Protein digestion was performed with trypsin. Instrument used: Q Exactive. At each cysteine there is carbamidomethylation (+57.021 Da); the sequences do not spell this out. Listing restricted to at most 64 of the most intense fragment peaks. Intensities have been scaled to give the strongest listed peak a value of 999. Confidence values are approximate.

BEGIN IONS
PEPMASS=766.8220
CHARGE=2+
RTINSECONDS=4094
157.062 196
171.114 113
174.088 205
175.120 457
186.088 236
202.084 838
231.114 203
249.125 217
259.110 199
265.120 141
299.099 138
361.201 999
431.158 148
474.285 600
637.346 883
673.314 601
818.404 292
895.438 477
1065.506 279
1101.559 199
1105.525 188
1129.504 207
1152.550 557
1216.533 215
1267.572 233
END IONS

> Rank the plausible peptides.
- NSDSSM(ox)EEYIWR, 99%

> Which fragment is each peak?
  361.201 y2
  637.346 y4
  202.084 b2
  474.285 y3
  895.438 y6
  175.120 y1
  1065.506 y8-CH4SO
  1267.572 y10-CH4SO
  1216.533 y9
  1129.504 y8
  174.088 a2
  299.099 b3-H2O

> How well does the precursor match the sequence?
The calculated m/z is 766.8197, so the error is +2.9 ppm.

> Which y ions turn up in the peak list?
y1, y2, y3, y4, y6, y8 and y9.

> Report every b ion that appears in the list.
b2.